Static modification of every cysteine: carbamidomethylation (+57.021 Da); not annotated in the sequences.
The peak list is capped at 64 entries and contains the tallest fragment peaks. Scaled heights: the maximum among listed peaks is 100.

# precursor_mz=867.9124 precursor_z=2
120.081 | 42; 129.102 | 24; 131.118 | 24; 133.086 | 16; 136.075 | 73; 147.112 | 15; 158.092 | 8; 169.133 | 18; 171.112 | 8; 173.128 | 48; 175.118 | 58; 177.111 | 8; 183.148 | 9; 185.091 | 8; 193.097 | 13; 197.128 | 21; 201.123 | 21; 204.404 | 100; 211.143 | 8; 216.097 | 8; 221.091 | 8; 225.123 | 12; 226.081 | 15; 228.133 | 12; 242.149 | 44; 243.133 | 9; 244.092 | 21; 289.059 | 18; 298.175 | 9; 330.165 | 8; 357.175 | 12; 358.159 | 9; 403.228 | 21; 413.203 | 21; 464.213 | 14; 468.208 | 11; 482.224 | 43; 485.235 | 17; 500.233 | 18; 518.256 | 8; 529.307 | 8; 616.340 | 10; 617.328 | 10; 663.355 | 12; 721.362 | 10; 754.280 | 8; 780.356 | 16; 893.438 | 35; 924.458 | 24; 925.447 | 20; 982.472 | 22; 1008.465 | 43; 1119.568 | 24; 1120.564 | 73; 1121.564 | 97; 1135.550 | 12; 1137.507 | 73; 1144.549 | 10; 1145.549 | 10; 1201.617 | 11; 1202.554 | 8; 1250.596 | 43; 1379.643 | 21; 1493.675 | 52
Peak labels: {"1137.507": "y(9)", "175.118": "y(1)", "1493.675": "y(12)", "242.149": "b(2)", "1008.465": "y(8)", "1250.596": "y(10)", "893.438": "y(7)", "403.228": "y(3)", "1379.643": "y(11)", "485.235": "b(4)", "780.356": "y(6)", "225.123": "b(2)-NH3", "357.175": "internal-NEI", "468.208": "b(4)-NH3", "617.328": "y(5)", "358.159": "internal-IED", "158.092": "y(1)-NH3", "518.256": "y(4)"}
Best candidate: LQNEIEDLM[Dioxidation]VDVER
Match confidence: 90%
Modifications: dioxidation on M9
Calculated mass: 1733.8142 Da
Precursor mass error: -2.3 ppm
Bond coverage: 11 of 13

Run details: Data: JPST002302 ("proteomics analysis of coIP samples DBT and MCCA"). Derived from Mus musculus. Proteins were digested with trypsin. Fragment spectra were generated by HCD and measured on Q Exactive.